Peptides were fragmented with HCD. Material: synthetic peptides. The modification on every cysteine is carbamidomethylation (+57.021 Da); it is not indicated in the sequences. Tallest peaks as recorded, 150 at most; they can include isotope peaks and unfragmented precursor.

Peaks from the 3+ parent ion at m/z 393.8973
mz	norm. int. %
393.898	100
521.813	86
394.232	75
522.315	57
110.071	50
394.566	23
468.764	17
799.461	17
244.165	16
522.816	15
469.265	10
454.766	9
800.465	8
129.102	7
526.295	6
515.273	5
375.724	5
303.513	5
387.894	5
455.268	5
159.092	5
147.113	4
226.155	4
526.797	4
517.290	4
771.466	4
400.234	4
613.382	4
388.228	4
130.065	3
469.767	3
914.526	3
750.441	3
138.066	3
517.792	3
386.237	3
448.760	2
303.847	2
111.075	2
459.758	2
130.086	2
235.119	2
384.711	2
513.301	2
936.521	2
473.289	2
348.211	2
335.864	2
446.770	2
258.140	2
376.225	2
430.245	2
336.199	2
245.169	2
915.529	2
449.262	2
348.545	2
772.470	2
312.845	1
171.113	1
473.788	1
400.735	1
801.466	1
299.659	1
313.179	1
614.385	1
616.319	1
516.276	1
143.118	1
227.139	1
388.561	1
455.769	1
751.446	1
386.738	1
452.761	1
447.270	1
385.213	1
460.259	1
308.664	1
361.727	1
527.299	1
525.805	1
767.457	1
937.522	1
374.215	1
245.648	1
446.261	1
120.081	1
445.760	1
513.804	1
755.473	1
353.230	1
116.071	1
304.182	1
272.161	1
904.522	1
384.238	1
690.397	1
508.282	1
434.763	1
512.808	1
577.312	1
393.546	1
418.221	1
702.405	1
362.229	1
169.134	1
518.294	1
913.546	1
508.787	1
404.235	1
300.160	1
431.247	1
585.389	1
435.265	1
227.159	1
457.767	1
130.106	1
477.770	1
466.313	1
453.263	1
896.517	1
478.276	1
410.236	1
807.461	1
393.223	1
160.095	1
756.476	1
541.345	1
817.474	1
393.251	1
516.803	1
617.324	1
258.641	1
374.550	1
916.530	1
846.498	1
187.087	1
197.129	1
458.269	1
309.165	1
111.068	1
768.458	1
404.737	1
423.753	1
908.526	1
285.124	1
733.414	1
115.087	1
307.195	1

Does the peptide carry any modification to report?
No, there is none to report.

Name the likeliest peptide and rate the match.
HPVRLFWPK, 99%

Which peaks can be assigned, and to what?
110.071 imm H, 111.075 imm H isotope, 120.081 imm F, 129.102 y1-H2O, 130.086 y1-NH3, 130.106 y1-H2O isotope, 147.113 y1, 159.092 imm W, 160.095 imm W isotope, 169.134 PV-CO internal, 197.129 PV internal, 226.155 y2-H2O, 227.139 y2-NH3, 227.159 y2-H2O isotope, 235.119 b2, 244.165 y2, 245.169 y2 isotope, 245.648 b4++, 348.211 y8+++, 348.545 y8+++ isotope, 353.230 PVR internal, 375.724 b6++, 376.225 b6++ isotope, 387.894 precursor-H2O+++, 388.228 precursor-H2O+++ isotope, 388.561 precursor-H2O+++ 2nd isotope, 393.898 precursor+++, 394.232 precursor+++ isotope, 394.566 precursor+++ 2nd isotope, 423.753 y6++, 430.245 y3, 431.247 y3 isotope, 459.758 b7-H2O++, 460.259 b7-H2O++ isotope, 466.313 PVRL internal, 468.764 b7++, 469.265 b7++ isotope, 469.767 b7++ 2nd isotope, 473.289 y7++, 473.788 y7++ isotope, 508.282 b8-H2O++, 508.787 b8-H2O++ isotope, 513.301 y8-NH3++, 513.804 y8-NH3++ isotope, 517.290 b8++, 517.792 b8++ isotope, 518.294 b8++ 2nd isotope, 521.813 y8++, 522.315 y8++ isotope, 522.816 y8++ 2nd isotope, 577.312 y4, 613.382 PVRLF internal, 614.385 PVRLF internal isotope, 690.397 y5, 733.414 b6-NH3, 750.441 b6, 751.446 b6 isotope, 799.461 PVRLFW internal, 800.465 PVRLFW internal isotope, 801.466 PVRLFW internal 2nd isotope, 846.498 y6, 908.526 a7, 936.521 b7, 937.522 b7 isotope